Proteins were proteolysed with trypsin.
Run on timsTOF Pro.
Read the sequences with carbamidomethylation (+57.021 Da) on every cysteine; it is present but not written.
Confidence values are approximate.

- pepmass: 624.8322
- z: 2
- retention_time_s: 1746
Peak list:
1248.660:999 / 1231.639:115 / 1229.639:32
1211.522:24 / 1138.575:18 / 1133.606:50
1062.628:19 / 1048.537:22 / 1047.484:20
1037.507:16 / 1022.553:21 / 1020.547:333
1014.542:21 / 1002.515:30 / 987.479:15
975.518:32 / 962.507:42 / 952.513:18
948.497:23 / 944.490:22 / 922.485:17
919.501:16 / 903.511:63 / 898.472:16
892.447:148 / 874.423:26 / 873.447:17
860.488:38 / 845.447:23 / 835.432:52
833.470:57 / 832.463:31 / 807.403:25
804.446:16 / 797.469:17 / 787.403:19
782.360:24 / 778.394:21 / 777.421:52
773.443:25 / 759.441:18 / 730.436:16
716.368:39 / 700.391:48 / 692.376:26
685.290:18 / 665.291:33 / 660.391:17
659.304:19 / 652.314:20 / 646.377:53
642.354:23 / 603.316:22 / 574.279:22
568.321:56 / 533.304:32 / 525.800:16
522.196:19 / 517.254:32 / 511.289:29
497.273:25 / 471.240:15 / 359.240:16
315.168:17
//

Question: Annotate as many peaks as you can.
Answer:
y6	646.377
y7	777.421
y8	892.447
y9	1020.547
b6	716.368
b8	944.490
y8-H2O	874.423
y9-H2O	1002.515
prec	1248.660

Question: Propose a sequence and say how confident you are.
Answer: DIKDMLEVASK
Probability: 99%

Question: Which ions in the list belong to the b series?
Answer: b6 and b8.